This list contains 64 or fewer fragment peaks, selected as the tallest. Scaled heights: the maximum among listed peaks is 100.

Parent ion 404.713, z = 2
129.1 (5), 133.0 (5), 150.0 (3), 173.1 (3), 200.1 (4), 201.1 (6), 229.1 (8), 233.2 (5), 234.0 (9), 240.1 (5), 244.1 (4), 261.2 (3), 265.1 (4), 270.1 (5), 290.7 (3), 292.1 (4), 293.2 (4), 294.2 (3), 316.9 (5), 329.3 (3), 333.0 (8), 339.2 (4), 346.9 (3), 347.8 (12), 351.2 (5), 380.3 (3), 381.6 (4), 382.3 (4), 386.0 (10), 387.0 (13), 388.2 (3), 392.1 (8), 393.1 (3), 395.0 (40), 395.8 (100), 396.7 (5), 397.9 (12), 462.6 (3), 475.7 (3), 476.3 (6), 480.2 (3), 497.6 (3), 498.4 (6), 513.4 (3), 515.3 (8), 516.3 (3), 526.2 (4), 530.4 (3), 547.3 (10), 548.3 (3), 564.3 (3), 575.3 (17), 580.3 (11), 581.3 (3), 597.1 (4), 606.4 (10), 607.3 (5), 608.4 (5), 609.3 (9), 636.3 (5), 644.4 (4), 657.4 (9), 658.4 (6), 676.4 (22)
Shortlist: {"AKEFVTN": "fairly confident"}
Mods: none
Formula: C36H57N9O12
Calculated monoisotopic mass: 807.4127 Da
Bond coverage: 5 of 6
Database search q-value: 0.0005
Peptide ends: one end was not made by the enzyme
Identified fragments:
129.1 5 unassigned
133.0 5 y1
150.0 3 unassigned
173.1 3 unassigned
200.1 4 b2
201.1 6 unassigned
229.1 8 unassigned
233.2 5 unassigned
234.0 9 y2
240.1 5 unassigned
244.1 4 unassigned
261.2 3 unassigned
265.1 4 unassigned
270.1 5 unassigned
290.7 3 unassigned
292.1 4 unassigned
293.2 4 unassigned
294.2 3 unassigned
316.9 5 unassigned
329.3 3 b3
333.0 8 unassigned
339.2 4 unassigned
346.9 3 unassigned
347.8 12 unassigned
351.2 5 unassigned
380.3 3 unassigned
381.6 4 unassigned
382.3 4 unassigned
386.0 10 unassigned
387.0 13 unassigned
388.2 3 unassigned
392.1 8 unassigned
393.1 3 unassigned
395.0 40 unassigned
395.8 100 precursor-H2O(2+)
396.7 5 unassigned
397.9 12 unassigned
462.6 3 unassigned
475.7 3 unassigned
476.3 6 b4
480.2 3 y4
497.6 3 unassigned
498.4 6 unassigned
513.4 3 unassigned
515.3 8 unassigned
516.3 3 unassigned
526.2 4 unassigned
530.4 3 unassigned
547.3 10 a5
548.3 3 unassigned
564.3 3 unassigned
575.3 17 b5
580.3 11 unassigned
581.3 3 unassigned
597.1 4 unassigned
606.4 10 unassigned
607.3 5 unassigned
608.4 5 unassigned
609.3 9 y5
636.3 5 unassigned
644.4 4 unassigned
657.4 9 unassigned
658.4 6 unassigned
676.4 22 b6

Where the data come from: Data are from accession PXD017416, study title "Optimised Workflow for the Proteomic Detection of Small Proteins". Sample species: Bacillus subtilis subsp. subtilis str. 168. The sample: strain: 168 trp+; material: cells (intracellular proteins); extract: Arg-C digest; method: LTQ Orbitrap Elite, CID. How were the ions fragmented? By CID. MS2 resolution: low (0.5 m/z tolerance).